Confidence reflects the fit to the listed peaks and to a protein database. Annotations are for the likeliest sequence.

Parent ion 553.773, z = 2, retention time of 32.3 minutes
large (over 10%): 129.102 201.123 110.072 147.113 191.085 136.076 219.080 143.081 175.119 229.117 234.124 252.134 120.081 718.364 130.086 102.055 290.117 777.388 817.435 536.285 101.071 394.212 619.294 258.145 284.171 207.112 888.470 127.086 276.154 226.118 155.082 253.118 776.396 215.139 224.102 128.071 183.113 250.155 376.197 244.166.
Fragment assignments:
147.113: y1 +K
276.154: y2 +E
619.294: y5 +DEV
718.364: y6 +V
817.435: y7 +V
888.470: y8 +A
219.080: b2 +M(+15.99)A
290.117: b3 +A
129.102: y1-H2O
130.086: y1-NH3
258.145: y2-H2O
155.082: b2-CH4SO
226.118: b3-CH4SO
191.085: a2
102.055: imm. E
Best match: M(+15.99)AAVVDEVEK
Probability: 0.99
PTMs: oxidation on M1; Theoretical neutral mass: 1105.5325 Da; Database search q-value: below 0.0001; Source protein: AT19154p (Scox, Q9VMX4); Residues: 124-133; Precursor neutral mass: 1105.531 Da

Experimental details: Sample origin: Drosophila melanogaster. The protease used was trypsin. Acquisition details: instrument Q Exactive, fragmentation HCD.